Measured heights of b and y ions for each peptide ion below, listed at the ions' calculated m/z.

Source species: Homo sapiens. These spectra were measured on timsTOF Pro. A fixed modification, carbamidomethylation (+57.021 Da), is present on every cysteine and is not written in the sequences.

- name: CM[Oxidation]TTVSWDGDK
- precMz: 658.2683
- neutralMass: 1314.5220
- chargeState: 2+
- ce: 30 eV
mass/charge	Relative	Annotation
262.140	0.448	y2
308.073	0.696	b2
319.161	0.464	y3
409.121	0.752	b3
434.188	0.366	y4
510.169	0.273	b4
609.237	0.428	b5
620.267	0.933	y5
696.269	0.526	b6
707.299	1.000	y6
806.368	0.376	y7
907.416	0.995	y8
1008.463	0.732	y9
1054.397	0.397	b9
1155.499	0.423	y10
1169.424	0.330	b10

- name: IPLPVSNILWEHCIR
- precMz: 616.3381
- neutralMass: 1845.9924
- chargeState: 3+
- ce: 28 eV
mass/charge	Relative	Annotation
293.150	0.495	y4^2+
450.711	0.133	y6^2+
585.293	0.479	y4
664.332	0.484	y10^2+
714.335	0.585	y5
721.424	0.569	b7
762.393	0.542	y12^2+
818.935	1.000	y13^2+
834.508	0.415	b8
867.461	0.394	y14^2+
900.414	0.229	y6
1013.499	0.553	y7
1126.583	0.410	y8

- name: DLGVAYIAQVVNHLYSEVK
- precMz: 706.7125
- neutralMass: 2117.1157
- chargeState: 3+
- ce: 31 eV
mass/charge	Relative	Annotation
286.140	0.596	b3
462.256	0.968	y4
625.319	0.851	y5
658.354	0.894	y11^2+
750.414	1.000	y13^2+
867.465	0.958	y15^2+
945.510	0.681	y17^2+

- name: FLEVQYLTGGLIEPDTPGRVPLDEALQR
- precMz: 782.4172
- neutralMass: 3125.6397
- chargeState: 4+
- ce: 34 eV
mass/charge	Relative	Annotation
261.160	0.156	b2
390.202	0.281	b3
416.262	0.210	y3
471.256	0.071	y8^2+
487.299	0.271	y4
489.271	0.158	b4
616.341	0.274	y5
617.329	0.401	b5
627.352	0.212	y11^2+
675.878	0.300	y12^2+
726.402	0.469	y13^2+
731.368	0.274	y6
780.393	0.250	b6
783.915	0.252	y14^2+
832.442	1.000	y15^2+
844.452	0.050	y7
893.477	0.109	b7
896.963	0.483	y16^2+
941.505	0.340	y8
953.505	0.243	y17^2+
994.524	0.127	b8
1010.047	0.208	y18^2+
1038.558	0.149	y19^2+
1040.573	0.141	y9
1051.546	0.113	b9
1067.069	0.217	y20^2+
1093.578	0.208	b20^2+
1108.567	0.087	b10
1117.592	0.196	y21^2+
1174.134	0.087	y22^2+
1221.651	0.109	b11
1334.735	0.137	b12

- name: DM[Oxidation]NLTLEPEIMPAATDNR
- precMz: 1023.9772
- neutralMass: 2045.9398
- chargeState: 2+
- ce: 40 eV
mass/charge	Relative	Annotation
490.197	0.872	b4
505.237	0.812	y4
576.274	1.000	y5
704.328	0.632	b6
744.363	0.547	y7
833.371	0.547	b7
875.404	0.419	y8
930.424	0.598	b8
1117.531	0.863	y10
1214.583	0.402	y11
1303.591	0.513	b11

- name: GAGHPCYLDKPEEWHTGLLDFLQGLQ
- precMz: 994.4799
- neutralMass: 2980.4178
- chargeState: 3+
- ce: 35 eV
mass/charge	Relative	Annotation
260.160	0.721	y2
323.146	0.616	b4
445.241	0.732	y4
705.393	1.000	y6
743.293	0.640	b7
828.923	0.977	y14^2+
933.504	0.372	y8
939.915	0.896	b16^2+
1024.968	0.779	b18^2+
1212.557	0.826	b21^2+
1333.129	0.430	b23^2+

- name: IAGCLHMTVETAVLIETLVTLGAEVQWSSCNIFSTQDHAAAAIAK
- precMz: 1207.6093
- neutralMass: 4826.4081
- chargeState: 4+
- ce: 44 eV
mass/charge	Relative	Annotation
473.308	0.575	y5
544.345	0.612	y6
615.382	0.358	y7
642.807	0.813	b12^2+
692.342	0.164	b13^2+
748.884	0.731	b14^2+
779.405	0.791	y15^2+
805.426	0.739	b15^2+
867.468	0.336	y9
869.947	0.776	b16^2+
920.471	0.478	b17^2+
946.452	0.492	y18^2+
977.013	0.620	b18^2+
995.527	0.328	y10
1026.547	0.858	b19^2+
1039.492	0.067	y19^2+
1077.071	1.000	b20^2+
1096.575	0.642	y11
1103.521	0.433	y20^2+
1112.523	0.179	b10
1162.124	0.657	b22^2+
1217.576	0.582	y22^2+
1253.095	0.321	y23^2+
1281.606	0.702	y24^2+
1338.148	0.336	y25^2+
1388.672	0.276	y26^2+

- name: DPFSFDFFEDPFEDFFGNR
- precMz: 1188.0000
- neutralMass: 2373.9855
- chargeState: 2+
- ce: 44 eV
mass/charge	Relative	Annotation
346.183	0.621	y3
360.155	1.000	b3
447.187	0.216	b4
493.252	0.425	y4
594.256	0.667	b5
640.320	0.359	y5
709.283	0.477	b6
755.347	0.444	y6
856.351	0.686	b7
1003.420	0.346	b8
1128.511	0.569	y9
1132.462	0.059	b9
1243.538	0.333	y10
1247.489	0.320	b10
1372.580	0.425	y11

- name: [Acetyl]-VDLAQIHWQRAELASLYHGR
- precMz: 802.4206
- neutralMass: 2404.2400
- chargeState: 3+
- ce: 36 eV
mass/charge	Relative	Annotation
369.199	0.368	y3
370.197	0.383	b3
523.275	0.545	y9^2+
532.263	0.339	y4
558.793	0.332	y10^2+
680.860	0.162	b11^2+
700.873	0.560	y12^2+
801.923	0.217	b13^2+
803.416	1.000	y7
1045.542	0.635	y9
1272.681	0.451	y11

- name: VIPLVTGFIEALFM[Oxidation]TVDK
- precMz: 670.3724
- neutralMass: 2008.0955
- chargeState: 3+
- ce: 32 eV
mass/charge	Relative	Annotation
310.213	1.000	b3
462.256	0.577	y4
609.291	0.377	y5
623.413	0.362	b6
756.360	0.508	y6
827.503	0.492	b8
869.444	0.431	y7
940.481	0.531	y8
1069.523	0.469	y9
1069.629	0.615	b10